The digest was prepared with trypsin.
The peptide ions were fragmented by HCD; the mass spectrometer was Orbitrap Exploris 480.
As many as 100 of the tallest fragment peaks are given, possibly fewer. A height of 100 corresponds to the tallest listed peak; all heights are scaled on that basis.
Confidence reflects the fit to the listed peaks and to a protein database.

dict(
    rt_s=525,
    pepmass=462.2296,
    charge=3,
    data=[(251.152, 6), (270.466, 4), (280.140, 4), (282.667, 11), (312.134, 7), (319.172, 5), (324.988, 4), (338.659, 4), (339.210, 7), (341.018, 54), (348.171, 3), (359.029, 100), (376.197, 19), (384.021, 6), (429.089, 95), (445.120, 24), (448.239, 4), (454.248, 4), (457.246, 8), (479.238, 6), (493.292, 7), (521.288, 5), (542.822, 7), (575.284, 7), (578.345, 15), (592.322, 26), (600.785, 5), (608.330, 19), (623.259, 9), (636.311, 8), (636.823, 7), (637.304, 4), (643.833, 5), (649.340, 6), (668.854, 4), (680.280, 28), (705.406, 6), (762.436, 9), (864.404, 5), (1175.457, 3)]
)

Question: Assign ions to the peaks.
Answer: 319.172 = y3, 376.197 = y4, 623.259 = y6, 312.134 = y6++, 680.280 = y7, 864.404 = y9, 600.785 = y12++, 636.311 = y13++, 521.288 = b5, 592.322 = b6, 705.406 = b7, 762.436 = b8, 493.292 = a5, 280.140 = AAH internal

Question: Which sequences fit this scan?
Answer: LAAHQALGC(cam)SGGSR [99%]

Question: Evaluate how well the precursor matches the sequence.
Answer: That is an error of -0.5 ppm, since the calculated m/z is 462.2299.